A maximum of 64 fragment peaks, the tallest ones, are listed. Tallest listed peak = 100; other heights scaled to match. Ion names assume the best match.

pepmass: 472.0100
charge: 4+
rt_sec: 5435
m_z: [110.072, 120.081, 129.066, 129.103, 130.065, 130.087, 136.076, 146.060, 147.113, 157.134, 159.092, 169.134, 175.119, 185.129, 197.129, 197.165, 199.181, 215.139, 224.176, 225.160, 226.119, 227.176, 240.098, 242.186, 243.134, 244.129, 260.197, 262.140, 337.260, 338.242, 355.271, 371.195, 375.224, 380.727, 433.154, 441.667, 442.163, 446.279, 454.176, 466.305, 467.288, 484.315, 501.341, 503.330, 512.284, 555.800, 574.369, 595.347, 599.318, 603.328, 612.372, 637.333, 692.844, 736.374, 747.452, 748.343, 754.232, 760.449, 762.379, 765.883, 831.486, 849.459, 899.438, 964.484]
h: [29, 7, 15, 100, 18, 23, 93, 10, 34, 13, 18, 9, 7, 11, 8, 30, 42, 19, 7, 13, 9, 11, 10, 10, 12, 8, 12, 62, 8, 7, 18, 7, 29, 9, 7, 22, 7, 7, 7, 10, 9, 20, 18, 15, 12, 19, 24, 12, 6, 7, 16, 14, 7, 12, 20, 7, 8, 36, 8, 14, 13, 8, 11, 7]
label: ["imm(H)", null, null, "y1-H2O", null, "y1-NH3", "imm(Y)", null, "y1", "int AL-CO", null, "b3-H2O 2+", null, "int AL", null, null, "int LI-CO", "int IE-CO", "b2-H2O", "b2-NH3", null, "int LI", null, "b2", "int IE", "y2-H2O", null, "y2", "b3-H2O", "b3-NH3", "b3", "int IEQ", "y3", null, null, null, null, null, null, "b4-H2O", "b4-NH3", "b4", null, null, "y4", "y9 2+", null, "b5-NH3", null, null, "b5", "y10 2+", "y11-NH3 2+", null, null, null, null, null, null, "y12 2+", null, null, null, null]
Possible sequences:
* KLIEQYALREEHIDK	99%
Mods: none
Molecular formula: C84H137N23O26
Error: +0.2 ppm
Bond coverage: 9 of 14
Organism: Homo sapiens
Precursor neutral mass: 1884.011 Da

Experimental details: Taxonomy: Homo sapiens. The sample: strain: HEK293T; material: cells; method: Q Exactive, data-dependent MS/MS. enzyme=trypsin. Peptide fragmentation: HCD.